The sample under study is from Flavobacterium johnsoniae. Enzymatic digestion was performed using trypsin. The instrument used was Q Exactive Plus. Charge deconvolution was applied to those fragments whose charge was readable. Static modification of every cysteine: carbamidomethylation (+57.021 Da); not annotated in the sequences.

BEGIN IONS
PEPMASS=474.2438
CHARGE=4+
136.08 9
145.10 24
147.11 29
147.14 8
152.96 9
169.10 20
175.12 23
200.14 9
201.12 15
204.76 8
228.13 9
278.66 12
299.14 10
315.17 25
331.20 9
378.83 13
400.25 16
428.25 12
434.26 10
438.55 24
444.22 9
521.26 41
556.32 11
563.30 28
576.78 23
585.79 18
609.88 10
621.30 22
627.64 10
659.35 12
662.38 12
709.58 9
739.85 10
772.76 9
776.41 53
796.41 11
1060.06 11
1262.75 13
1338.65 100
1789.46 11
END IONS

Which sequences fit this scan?
LSNLQPAEGSTHNQNKR [99%]

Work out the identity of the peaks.
- 175.12: y1 +R
- 659.35: y5
- 796.41: y6 +H
- 521.26: y9++ +GST
- 585.79: y10++ +E
- 621.30: y11++ +A
- 1338.65: y12 +P
- 201.12: b2 +LS
- 315.17: b3 +N
- 428.25: b4 +L
- 576.78: y10-H2O++
- 400.25: a4
- 169.10: internal-PA
- 200.14: internal-NL-CO
- 228.13: internal-NL